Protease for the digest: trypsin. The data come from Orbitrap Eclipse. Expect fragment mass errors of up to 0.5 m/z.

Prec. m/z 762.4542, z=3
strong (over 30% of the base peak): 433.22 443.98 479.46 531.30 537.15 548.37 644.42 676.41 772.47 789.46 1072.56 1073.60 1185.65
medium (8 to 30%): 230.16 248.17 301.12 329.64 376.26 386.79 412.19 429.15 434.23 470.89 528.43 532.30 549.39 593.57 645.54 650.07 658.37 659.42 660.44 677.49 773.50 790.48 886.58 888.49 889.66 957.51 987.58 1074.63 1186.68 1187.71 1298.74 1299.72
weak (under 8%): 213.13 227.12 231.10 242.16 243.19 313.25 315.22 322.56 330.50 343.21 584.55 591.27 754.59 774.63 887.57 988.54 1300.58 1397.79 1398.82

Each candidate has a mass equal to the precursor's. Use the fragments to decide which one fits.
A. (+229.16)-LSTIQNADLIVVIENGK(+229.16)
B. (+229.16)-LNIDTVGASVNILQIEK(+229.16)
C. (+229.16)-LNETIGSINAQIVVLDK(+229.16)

A.

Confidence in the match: confident
Peaks accounted for: 315.22 = a1, 343.21 = b1, 376.26 = y1, 412.19 = b2-H2O, 433.22 = y2, 434.23 = y2 iso1, 443.98 = b6^2+, 479.46 = b7^2+, 531.30 = b3, 532.30 = b3 iso1, 537.15 = b8^2+, 584.55 = b9-H2O^2+, 593.57 = b9^2+, 644.42 = b4, 645.54 = b4 iso1, 650.07 = b10^2+, 658.37 = y4-H2O, 659.42 = y4-NH3, 660.44 = y4-NH3 iso1, 676.41 = y4, 677.49 = y4 iso1, 754.59 = b5-H2O, 772.47 = b5, 773.50 = b5 iso1, 789.46 = y5, 790.48 = y5 iso1, 886.58 = b6, 887.57 = b6 iso1, 888.49 = y6, 889.66 = y6 iso1, 957.51 = b7, 987.58 = y7, 988.54 = y7 iso1, 1072.56 = b8, 1073.60 = b8 iso1, 1185.65 = b9, 1186.68 = b9 iso1, 1298.74 = b10, 1299.72 = b10 iso1, 1397.79 = b11, 1398.82 = b11 iso1